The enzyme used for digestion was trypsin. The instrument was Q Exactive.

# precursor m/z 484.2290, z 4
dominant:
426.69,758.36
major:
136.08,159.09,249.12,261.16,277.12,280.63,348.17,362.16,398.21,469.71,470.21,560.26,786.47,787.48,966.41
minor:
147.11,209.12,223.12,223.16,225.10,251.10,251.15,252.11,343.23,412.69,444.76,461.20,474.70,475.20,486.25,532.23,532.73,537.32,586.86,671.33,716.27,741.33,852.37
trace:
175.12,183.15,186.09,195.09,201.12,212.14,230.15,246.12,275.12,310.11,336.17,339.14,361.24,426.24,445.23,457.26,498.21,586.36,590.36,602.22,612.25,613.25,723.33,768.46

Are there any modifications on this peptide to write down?
None to report.

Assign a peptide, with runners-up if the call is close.
  HIGHDYENPLSWSHNK - 0.99

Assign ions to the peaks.
136.08 imm. Y; 147.11 y1+; 159.09 imm. W; 195.09 internal GH; 201.12 internal LS; 223.12 b4++; 223.16 a2+; 225.10 internal SH; 251.15 b2+; 252.11 internal HN; 261.16 y2+; 280.63 b5++; 310.11 internal GHD; 336.17 y5++; 339.14 internal SHN; 362.16 b6++; 398.21 y3+; 426.69 b7++; 445.23 b4+; 474.70 b8-H2O++; 475.20 b8-NH3++; 498.21 internal SWSH; 532.23 b9++; 532.73 b9++ 13C; 560.26 b5+; 671.33 y5+; 723.33 b6+; 741.33 y6-NH3+; 758.36 y6+; 852.37 b7+; 966.41 b8+

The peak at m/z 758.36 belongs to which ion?
m/z 758.36 is y6+: the last 6 residues (SWSHNK), charge 1+.

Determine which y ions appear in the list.
y1, y2, y3, y5 and y6.

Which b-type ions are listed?
b2, b4, b5, b6, b7, b8 and b9.